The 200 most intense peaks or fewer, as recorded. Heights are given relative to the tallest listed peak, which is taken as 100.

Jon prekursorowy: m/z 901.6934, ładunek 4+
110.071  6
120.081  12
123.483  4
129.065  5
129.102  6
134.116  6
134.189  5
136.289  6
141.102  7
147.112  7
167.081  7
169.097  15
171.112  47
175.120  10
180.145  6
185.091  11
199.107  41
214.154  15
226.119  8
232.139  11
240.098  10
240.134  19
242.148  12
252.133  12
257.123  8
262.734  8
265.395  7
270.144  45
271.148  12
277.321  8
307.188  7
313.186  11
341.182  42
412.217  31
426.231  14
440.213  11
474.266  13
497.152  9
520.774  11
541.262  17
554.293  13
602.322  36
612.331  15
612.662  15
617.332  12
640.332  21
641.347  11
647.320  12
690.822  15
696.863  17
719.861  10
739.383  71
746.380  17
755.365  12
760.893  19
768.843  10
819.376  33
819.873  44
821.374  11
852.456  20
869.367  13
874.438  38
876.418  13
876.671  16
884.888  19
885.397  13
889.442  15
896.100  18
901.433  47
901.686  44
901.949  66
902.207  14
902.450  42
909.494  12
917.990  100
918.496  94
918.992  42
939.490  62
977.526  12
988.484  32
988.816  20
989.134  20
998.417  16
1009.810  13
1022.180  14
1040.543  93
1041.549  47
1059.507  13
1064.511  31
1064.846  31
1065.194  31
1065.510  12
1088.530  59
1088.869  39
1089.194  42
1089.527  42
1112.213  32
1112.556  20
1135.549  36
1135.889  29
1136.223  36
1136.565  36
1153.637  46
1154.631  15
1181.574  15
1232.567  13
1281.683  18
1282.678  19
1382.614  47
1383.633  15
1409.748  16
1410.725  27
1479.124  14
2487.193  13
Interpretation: [Carbamyl]-TPAAAEVPREDSNAGEMPSLQQQITSLHQELGR
Estimated confidence: very likely
Molecular formula: C149H243N47O55S | Monoisotopic mass: 3602.7383 Da | Share of listed intensity explained: 37% | Cleavages seen: 14 of 32 | Precursor neutral mass: 3602.744 Da | Residues whose order the peaks leave open: T1-G15, P18-Q21, E30-L31
Labelled peaks: immonium H (110.071), y1 (175.120), y2 (232.139), PAA internal (240.134), PSLQ internal (426.231), PAAAE internal (440.213), y4 (474.266), y9++ (520.774), PSLQQ internal (554.293), y5 (602.322), y16+++ (612.331), y16+++ 13C (612.662), y11++ (641.347), y12-NH3++ (696.863), y6 (739.383), b15++ (755.365), y13-NH3++ (760.893), b16++ (819.873), y7 (852.456), precursor++++ (901.686), y16-NH3++ (909.494), y16++ (917.990), y16++ 13C (918.496), y16++ 13C2 (918.992), y8 (939.490), y9 (1040.543), y9 13C (1041.549), y10 (1153.637), y10 13C (1154.631), y11 (1281.683), y11 13C (1282.678), y12 (1409.748)

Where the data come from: This sample is of Homo sapiens origin. The data were collected using HCD fragmentation.